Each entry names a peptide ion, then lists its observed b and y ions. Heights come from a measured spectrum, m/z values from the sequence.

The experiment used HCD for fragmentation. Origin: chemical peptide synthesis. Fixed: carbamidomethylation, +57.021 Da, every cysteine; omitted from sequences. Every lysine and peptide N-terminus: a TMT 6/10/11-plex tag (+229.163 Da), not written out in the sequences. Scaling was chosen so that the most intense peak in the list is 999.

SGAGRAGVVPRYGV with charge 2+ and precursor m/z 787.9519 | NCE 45
118.086 | 105 "y_1"
175.108 | 105 "y_2"
317.202 | 868 "b_1"
338.171 | 237 "y_3"
374.224 | 526 "b_2"
393.725 | 315 "b_7^2+"
443.259 | 500 "b_8^2+"
445.261 | 579 "b_3"
492.793 | 342 "b_9^2+"
494.272 | 131 "y_4"
502.282 | 315 "b_4"
541.319 | 184 "b_10^2+"
591.325 | 999 "y_5"
619.370 | 210 "b_11^2+"
658.383 | 184 "b_5"
690.393 | 315 "y_6"
729.421 | 421 "b_6"
786.442 | 263 "b_7"
846.483 | 342 "y_8"
885.510 | 473 "b_8"
917.520 | 447 "y_9"
984.579 | 342 "b_9"
1081.632 | 131 "b_10"

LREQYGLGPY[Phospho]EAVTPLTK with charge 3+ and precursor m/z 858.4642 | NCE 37
314.703 | 10 "b_3^2+"
343.254 | 40 "b_1"
344.234 | 120 "y_4^2+"
376.276 | 270 "y_1"
378.732 | 40 "b_4^2+"
394.758 | 40 "y_5^2+"
460.264 | 20 "b_5^2+"
477.323 | 460 "y_2"
488.774 | 150 "b_6^2+"
499.355 | 50 "b_2"
545.316 | 130 "b_7^2+"
573.827 | 250 "b_8^2+"
590.407 | 200 "y_3"
622.353 | 60 "b_9^2+"
628.398 | 30 "b_3"
687.460 | 999 "y_4"
743.868 | 120 "b_10^2+"
756.457 | 40 "b_4"
788.508 | 380 "y_5"
808.390 | 370 "b_11^2+"
843.908 | 310 "b_12^2+"
887.576 | 90 "y_6"
893.442 | 60 "b_13^2+"
919.520 | 40 "b_5"
958.613 | 60 "y_7"
976.541 | 80 "b_6"
1087.656 | 30 "y_8"
1089.625 | 90 "b_7"
1146.647 | 120 "b_8"

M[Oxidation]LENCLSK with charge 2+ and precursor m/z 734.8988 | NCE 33
376.276 | 999 "y_1"
377.206 | 874 "b_1"
463.308 | 999 "y_2"
490.290 | 196 "b_2"
576.392 | 518 "y_3"
619.332 | 321 "b_3"
733.375 | 107 "b_4"
736.422 | 535 "y_4"
850.465 | 910 "y_5"
893.406 | 125 "b_5"
979.508 | 589 "y_6"
1006.490 | 125 "b_6"
1092.592 | 678 "y_7"

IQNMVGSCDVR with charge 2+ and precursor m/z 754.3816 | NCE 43
175.119 | 370 "y_1"
274.187 | 999 "y_2"
343.254 | 190 "b_1"
389.214 | 20 "y_3"
471.313 | 150 "b_2"
549.245 | 10 "y_4"
585.356 | 240 "b_3"
693.298 | 40 "y_6"
716.396 | 130 "b_4"
792.367 | 20 "y_7"
815.465 | 40 "b_5"
872.486 | 30 "b_6"
923.407 | 20 "y_8"
1037.450 | 20 "y_9"
1165.509 | 20 "y_10"
1234.576 | 20 "b_9"

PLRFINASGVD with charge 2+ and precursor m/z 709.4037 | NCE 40
134.045 | 90 "y_1"
233.113 | 200 "y_2"
290.135 | 30 "y_3"
428.784 | 120 "b_5^2+"
440.307 | 170 "b_2"
485.805 | 589 "b_6^2+"
521.324 | 220 "b_7^2+"
564.840 | 669 "b_8^2+"
593.351 | 999 "b_9^2+"
596.408 | 120 "b_3"
642.885 | 160 "b_10^2+"
743.477 | 50 "b_4"
856.561 | 60 "b_5"
970.604 | 210 "b_6"
978.500 | 40 "y_9"
1041.641 | 60 "b_7"
1091.584 | 30 "y_10"
1128.673 | 110 "b_8"
1185.694 | 360 "b_9"